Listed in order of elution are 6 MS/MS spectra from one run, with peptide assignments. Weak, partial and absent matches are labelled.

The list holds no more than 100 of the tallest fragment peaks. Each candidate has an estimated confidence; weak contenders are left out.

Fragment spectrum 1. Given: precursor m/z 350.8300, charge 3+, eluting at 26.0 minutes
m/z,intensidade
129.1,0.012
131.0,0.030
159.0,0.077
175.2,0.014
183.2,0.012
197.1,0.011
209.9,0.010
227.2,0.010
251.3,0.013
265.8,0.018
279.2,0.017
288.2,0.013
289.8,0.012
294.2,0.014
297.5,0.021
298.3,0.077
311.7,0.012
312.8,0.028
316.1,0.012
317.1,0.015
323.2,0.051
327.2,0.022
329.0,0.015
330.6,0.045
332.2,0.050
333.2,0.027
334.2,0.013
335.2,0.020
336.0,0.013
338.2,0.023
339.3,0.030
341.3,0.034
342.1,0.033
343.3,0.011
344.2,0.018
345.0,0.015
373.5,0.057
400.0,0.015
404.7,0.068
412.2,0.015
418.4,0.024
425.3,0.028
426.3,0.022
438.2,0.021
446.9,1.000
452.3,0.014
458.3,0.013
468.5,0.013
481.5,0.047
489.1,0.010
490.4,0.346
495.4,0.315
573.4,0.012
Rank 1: ASFNH(cam)FDR
Conf.: low, 45%
Competing matches: ASFNHFD(cam)R - very low, 25%
Precursor neutral mass: 1049.468 Da
Labelled peaks (first sequence):
ion	m/z
y6^2+	446.9
y7^2+	490.4
b2	159.0

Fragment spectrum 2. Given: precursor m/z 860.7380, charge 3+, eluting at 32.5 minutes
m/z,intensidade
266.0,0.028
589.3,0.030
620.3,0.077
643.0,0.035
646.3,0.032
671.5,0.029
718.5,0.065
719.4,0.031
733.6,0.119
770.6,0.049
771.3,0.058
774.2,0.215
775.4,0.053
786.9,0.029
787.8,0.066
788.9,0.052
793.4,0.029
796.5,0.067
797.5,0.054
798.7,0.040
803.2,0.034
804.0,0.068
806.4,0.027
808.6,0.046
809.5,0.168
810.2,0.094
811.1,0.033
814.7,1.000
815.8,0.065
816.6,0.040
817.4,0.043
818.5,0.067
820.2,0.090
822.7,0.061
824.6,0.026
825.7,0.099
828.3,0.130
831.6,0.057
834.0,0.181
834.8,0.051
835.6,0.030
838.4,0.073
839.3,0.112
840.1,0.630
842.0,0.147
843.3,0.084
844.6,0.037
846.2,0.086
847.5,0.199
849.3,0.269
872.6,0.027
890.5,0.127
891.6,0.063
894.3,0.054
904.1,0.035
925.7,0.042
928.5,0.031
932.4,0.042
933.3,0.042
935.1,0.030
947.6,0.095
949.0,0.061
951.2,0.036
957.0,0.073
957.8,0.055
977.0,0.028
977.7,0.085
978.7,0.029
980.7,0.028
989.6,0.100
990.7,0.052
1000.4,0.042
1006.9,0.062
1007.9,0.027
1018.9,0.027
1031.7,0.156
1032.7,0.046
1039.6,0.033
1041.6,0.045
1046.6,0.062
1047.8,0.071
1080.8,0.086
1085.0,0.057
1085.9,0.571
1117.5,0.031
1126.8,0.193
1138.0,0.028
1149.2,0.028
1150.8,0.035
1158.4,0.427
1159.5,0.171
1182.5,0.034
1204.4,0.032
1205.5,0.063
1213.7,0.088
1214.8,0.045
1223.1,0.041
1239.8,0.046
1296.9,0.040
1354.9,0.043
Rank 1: HQGVM(ox)VGMGQK(cam)DSYVGDEAQSKR
Conf.: medium, 65%
Competing matches: HQGVM(ox)VGMGQKD(cam)SYVGDEAQSKR - very low, 5%
Precursor neutral mass: 2579.192 Da
Labelled peaks (first sequence):
ion	m/z
y5	589.3
y8	890.5
y9	989.6
y11^2+	620.3
y13^2+	770.6
y16^2+	928.5
y17^2+	957.0
y21^2+	1158.4
b2	266.0
b10	1041.6
b15^2+	846.2
b8-H2O	838.4
b8-NH3	839.3
a8	828.3
y8 iso1	891.6
y9 iso1	990.7

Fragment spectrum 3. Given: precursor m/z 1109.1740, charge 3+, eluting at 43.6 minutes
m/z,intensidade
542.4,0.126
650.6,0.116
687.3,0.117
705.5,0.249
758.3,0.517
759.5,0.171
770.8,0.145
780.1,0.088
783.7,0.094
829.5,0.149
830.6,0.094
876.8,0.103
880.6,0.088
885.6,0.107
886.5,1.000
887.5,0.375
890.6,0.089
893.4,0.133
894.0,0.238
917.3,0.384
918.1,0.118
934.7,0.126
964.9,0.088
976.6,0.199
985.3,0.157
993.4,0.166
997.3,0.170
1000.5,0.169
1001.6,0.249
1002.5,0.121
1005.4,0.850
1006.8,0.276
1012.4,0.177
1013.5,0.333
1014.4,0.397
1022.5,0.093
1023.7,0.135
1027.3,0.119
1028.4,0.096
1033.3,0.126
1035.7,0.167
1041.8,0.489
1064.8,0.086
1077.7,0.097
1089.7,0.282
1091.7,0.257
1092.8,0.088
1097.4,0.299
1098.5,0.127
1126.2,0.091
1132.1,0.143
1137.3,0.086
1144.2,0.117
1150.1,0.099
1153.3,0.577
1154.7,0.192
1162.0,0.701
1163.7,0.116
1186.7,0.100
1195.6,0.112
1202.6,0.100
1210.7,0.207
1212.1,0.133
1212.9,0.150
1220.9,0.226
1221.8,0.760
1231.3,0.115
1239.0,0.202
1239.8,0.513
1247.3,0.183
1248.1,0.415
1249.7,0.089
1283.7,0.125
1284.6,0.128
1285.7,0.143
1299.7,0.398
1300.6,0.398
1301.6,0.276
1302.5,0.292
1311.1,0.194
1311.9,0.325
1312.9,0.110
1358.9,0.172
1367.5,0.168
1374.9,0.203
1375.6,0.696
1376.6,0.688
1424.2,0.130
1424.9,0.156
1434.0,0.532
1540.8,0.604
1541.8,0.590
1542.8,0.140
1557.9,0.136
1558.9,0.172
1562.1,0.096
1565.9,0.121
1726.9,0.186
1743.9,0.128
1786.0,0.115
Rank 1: GFSGLDGAKGDAGPAGP(ox)KGEPGSP(ox)GENGAP(ox)GQMGPR
Conf.: very low, 20%
Competing matches: GFSGLDGAKGDAGP(ox)AGPKGEPGSP(ox)GENGAP(ox)GQMGPR - very low, 5%
Precursor neutral mass: 3324.500 Da
Labelled peaks (first sequence):
ion	m/z
y7	758.3
y8	829.5
y9	886.5
y10	1000.5
y12	1186.7
y13	1299.7
y16	1540.8
y18	1726.9
y27^2+	1247.3
y28^2+	1311.1
y30^2+	1375.6
y30^3+	917.3
b8	705.5
b10	890.6
b11	1005.4
b16	1358.9
b20	1786.0
b20^2+	893.4
b23^2+	1014.4
b26^2+	1163.7
b27^2+	1220.9
b32^2+	1434.0
b8-H2O	687.3
b26-H2O^2+	1154.7
b29^2+ or b15-NH3	1284.6
y7 iso1	759.5
y8 iso1	830.6
y9 iso1	887.5
y13 iso1	1300.6
y16 iso1	1541.8

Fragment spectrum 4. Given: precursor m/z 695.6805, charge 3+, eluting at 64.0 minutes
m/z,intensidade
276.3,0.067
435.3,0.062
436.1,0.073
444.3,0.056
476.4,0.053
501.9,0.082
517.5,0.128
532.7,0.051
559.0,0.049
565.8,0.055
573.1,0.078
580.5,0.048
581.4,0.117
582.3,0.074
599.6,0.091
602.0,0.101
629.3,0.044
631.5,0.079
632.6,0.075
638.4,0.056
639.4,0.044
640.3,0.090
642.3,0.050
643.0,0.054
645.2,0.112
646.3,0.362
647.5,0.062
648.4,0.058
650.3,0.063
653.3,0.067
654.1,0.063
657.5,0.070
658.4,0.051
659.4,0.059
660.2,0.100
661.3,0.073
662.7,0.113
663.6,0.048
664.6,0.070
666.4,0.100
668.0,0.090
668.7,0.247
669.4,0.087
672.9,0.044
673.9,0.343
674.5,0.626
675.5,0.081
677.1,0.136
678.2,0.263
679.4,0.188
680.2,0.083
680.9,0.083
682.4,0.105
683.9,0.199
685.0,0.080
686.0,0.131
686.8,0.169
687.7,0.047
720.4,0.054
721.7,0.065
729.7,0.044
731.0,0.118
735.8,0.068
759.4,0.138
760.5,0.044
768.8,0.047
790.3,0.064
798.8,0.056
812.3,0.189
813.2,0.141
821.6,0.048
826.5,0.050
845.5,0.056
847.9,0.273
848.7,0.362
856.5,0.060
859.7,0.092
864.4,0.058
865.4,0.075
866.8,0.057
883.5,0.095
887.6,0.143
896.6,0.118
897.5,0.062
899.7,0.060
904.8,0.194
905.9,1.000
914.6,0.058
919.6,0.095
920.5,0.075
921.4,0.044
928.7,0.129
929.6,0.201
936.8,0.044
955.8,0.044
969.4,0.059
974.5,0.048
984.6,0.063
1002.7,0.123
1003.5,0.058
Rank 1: M(ox)KN(deam)AYEESLDQLETLKR
Conf.: medium, 75%
Competing matches: M(ox)KNAYEESLDQLETLKR isolated at M+1 - very low, 20%
Protein match: Myosin-2 (Myh2, G3UW82)
Residues: 1491-1507
Protein's organism: Mus musculus
Precursor neutral mass: 2084.020 Da
Labelled peaks (first sequence):
ion	m/z
y4	517.5
y5	646.3
y6	759.4
y7	887.6
y8	1002.7
y8^2+	501.9
y10^2+	602.0
y11^2+	666.4
y12^2+	731.0
y13^2+	812.3
y14^2+	847.9
y15^2+	905.9
b2	276.3
y5 iso1	647.5
y6 iso1	760.5
y8 iso1	1003.5

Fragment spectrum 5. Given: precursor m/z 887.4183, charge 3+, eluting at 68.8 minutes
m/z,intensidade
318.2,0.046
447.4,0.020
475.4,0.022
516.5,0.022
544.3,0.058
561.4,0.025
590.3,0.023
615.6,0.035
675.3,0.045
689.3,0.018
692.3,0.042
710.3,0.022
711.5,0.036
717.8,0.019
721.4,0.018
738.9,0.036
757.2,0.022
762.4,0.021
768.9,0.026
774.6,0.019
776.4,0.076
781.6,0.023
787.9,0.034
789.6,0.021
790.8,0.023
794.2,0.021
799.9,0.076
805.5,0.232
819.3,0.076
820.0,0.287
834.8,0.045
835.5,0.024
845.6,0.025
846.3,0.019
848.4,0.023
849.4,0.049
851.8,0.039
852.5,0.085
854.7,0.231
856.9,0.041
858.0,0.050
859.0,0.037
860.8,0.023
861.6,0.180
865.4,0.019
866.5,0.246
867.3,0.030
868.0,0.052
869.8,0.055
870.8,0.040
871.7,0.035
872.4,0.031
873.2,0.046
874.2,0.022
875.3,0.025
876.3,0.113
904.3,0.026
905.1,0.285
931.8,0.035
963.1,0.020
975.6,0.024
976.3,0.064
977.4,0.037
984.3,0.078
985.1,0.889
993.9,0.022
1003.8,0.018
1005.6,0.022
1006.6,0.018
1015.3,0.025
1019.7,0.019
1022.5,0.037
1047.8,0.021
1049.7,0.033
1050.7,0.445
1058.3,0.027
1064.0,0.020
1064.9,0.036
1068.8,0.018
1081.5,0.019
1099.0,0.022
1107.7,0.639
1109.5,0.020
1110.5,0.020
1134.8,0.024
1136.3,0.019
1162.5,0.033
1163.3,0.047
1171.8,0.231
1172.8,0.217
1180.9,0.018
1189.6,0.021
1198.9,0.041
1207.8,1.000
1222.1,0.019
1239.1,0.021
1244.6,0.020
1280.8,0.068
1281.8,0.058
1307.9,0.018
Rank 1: unknown
Precursor neutral mass: 2659.233 Da

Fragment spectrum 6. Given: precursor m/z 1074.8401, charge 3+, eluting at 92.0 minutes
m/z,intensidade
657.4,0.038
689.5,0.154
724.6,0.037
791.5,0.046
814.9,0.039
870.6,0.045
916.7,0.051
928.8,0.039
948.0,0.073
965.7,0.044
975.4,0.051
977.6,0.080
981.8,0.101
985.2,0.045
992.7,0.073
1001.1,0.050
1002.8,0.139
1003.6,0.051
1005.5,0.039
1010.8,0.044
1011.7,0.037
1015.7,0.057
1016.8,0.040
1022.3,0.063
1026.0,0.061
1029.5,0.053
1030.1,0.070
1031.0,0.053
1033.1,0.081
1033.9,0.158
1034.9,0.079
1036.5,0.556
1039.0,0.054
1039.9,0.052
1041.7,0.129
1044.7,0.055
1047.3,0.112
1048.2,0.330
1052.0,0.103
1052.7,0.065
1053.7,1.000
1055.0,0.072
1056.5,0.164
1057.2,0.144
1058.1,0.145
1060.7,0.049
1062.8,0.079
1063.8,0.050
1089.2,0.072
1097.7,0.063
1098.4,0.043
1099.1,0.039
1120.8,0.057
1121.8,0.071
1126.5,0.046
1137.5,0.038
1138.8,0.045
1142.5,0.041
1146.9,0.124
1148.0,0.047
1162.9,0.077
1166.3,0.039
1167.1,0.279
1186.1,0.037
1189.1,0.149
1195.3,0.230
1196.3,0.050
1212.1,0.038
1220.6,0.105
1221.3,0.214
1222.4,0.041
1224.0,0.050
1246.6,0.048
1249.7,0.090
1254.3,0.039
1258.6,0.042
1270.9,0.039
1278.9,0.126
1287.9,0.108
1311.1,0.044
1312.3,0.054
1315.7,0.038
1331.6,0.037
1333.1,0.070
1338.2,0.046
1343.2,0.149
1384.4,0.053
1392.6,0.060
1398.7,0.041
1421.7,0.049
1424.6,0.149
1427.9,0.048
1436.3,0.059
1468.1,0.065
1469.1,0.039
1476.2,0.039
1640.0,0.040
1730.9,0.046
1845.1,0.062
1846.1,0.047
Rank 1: no reliable match
Precursor neutral mass: 3221.498 Da

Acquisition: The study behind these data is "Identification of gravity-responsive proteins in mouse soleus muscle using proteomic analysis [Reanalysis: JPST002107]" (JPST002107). The sample originates from Mus musculus. The proteins underwent trypsin digestion. The spectra come from LTQ Orbitrap Elite, and fragmentation was by CID. Expect fragment mass errors of up to 0.5 m/z.